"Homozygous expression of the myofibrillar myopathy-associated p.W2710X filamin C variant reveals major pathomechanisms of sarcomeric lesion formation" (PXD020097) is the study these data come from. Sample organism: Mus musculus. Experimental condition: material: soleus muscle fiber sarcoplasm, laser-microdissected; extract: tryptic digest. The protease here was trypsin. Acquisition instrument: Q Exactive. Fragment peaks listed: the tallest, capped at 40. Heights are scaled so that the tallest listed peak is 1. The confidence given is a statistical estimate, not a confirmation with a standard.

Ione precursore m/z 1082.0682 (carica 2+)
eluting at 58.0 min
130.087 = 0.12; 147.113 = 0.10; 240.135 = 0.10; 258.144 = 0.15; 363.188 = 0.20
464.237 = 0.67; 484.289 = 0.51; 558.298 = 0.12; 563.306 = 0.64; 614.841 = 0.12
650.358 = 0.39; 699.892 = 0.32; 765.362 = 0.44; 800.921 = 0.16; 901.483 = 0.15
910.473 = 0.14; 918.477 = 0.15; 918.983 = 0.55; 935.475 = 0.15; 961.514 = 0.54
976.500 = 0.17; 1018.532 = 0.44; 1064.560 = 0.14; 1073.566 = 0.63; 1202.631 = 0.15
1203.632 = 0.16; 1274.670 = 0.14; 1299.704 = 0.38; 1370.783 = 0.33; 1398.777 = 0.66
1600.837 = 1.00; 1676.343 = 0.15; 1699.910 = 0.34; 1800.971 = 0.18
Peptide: VLDRPGPPEGPLAVSDVTSEK - confident, 99%
PTMs: none; Chemical formula: C94H155N25O33; Protein: Titin (Ttn, A2ASS6)
Ions assigned: 1600.84 = b16 | 464.24 = y4 | 1398.78 = b14 | 563.31 = y5 | 1073.57 = precursor-17^2 | 961.51 = b9 | 484.29 = b4 | 1018.53 = b10 | 765.36 = y7 | 650.36 = b13^2 | 1299.70 = b13 | 1699.91 = b17 | 1370.78 = a14 | 699.89 = b14^2 | 363.19 = y3 | 1800.97 = b18 | 800.92 = b16^2 | 1203.63 = y12 iso1 | 935.48 = y9 | 918.48 = y18^2 | 1202.63 = y12 | 258.14 = y2-18 | 614.84 = b12^2 | 558.30 = b11^2 | 130.09 = y1-17 | 147.11 = y1